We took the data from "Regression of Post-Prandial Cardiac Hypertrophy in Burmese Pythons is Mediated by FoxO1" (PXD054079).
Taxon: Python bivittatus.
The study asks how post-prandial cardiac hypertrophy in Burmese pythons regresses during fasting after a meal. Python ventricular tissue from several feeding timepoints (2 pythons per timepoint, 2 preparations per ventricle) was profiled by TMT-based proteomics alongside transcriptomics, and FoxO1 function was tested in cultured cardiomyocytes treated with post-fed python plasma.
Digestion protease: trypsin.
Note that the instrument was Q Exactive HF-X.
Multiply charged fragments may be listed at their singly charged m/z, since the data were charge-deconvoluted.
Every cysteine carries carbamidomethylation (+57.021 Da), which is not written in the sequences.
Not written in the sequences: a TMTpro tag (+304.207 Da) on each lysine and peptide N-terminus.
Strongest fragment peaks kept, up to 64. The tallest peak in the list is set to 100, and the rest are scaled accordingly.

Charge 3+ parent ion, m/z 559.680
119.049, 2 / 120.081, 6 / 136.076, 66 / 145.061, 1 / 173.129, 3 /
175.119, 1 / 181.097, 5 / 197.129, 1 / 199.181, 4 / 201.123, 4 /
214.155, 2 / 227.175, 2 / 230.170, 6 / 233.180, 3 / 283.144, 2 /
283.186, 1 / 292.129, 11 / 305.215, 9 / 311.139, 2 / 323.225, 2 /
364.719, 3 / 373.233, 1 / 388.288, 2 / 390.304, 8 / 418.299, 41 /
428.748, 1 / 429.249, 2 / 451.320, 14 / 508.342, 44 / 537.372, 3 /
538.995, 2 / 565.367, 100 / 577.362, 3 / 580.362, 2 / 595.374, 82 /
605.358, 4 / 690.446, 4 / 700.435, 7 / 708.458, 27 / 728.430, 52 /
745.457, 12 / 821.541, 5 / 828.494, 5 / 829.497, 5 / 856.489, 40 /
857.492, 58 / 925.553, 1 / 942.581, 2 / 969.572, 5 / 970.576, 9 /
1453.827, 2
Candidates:
1. IFYQILSGK [0.99]
Mods: only the fixed ones | Molecular formula: C68[13C]14H131N13[15N]4O19 | Intensity explained: 82% | Backbone bonds with an ion: 8 of 8 | Source protein: Myosin heavy chain, cardiac muscle isoform isoform X3 (LOC103050634, A0A9F2QWV4) | Cleavage: one end was not made by the enzyme | Residues the ladder does not order: none
Peaks accounted for: {"F immonium": 120.081, "Y immonium": 136.076, "int(SG)": 145.061, "int(LS-CO)": 173.129, "int(IL-CO)": 199.181, "int(LS)": 201.123, "int(IL)": 227.175, "int(FY-CO)": 283.144, "int(YQ)": 292.129, "cleaved tag": 305.215, "int(FY)": 311.139, "a(1)": 390.304, "b(1)": 418.299, "y(1)": 451.320, "y(2)": 508.342, "a(2)": 537.372, "b(2)": 565.367, "y(3)-H2O": 577.362, "y(3)": 595.374, "y(4)-H2O": 690.446, "a(3)": 700.435, "y(4)": 708.458, "b(3)": 728.430, "y(5)": 821.541, "a(4)": 828.494, "a(4) M+1": 829.497, "b(4)": 856.489, "b(5)": 969.572}